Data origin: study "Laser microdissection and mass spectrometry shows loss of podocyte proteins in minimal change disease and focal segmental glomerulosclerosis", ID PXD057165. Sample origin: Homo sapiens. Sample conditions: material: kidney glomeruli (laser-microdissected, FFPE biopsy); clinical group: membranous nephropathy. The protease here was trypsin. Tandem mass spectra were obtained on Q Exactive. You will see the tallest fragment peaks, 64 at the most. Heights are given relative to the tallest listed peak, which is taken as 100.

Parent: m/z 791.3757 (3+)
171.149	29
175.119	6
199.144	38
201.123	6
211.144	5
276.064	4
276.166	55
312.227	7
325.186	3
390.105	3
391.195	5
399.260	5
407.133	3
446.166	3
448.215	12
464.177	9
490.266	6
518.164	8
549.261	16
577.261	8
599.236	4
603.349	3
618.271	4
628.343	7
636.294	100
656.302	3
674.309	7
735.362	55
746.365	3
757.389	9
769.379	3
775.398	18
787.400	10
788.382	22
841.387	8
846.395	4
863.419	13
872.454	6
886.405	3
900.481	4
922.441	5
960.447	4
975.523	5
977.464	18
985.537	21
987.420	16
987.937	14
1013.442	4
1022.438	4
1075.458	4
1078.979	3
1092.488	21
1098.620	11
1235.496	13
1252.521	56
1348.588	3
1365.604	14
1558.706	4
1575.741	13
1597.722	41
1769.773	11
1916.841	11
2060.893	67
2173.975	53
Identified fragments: no ion series assigned
Leading candidate: no reliable match
Precursor neutral mass: 2371.105 Da